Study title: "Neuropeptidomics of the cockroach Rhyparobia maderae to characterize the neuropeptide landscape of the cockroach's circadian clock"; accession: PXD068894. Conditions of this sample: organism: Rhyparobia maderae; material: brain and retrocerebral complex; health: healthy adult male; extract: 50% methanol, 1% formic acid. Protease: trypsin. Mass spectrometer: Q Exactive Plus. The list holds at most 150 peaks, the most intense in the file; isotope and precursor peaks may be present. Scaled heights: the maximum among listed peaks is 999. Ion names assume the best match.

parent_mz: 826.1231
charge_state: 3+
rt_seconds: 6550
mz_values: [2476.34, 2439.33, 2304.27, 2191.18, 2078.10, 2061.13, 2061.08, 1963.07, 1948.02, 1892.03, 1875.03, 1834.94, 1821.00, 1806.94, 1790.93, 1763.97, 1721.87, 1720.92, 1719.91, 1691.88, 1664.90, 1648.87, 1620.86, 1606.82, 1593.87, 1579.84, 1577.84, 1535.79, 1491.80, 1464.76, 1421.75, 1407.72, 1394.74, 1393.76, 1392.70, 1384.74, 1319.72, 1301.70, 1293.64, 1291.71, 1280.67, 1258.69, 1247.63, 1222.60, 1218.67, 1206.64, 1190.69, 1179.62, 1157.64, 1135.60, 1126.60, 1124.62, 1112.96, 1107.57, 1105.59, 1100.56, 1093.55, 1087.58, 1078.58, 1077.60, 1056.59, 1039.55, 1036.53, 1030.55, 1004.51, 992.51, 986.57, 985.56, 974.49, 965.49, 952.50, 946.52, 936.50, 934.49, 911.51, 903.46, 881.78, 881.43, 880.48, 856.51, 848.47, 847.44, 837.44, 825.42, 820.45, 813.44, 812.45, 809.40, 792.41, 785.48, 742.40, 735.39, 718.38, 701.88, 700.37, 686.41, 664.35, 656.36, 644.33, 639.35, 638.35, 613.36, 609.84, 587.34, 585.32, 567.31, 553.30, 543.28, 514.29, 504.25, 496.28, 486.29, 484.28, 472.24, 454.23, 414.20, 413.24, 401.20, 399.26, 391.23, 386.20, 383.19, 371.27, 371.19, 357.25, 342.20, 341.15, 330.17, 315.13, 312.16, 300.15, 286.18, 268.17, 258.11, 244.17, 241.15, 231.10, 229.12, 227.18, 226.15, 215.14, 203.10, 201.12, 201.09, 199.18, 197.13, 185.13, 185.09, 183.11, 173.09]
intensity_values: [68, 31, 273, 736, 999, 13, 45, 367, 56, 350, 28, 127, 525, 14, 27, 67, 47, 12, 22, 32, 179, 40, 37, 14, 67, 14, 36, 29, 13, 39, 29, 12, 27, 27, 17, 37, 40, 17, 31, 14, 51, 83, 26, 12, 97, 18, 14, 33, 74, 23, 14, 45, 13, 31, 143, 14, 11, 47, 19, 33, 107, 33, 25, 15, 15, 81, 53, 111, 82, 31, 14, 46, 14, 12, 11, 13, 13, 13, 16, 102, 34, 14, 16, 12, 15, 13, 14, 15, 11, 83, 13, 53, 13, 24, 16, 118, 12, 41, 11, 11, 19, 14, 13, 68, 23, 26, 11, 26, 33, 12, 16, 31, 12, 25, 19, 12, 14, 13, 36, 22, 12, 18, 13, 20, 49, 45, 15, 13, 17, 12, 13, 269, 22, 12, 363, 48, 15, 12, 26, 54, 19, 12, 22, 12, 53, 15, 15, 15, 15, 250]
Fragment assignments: none
Candidate peptides: no reliable match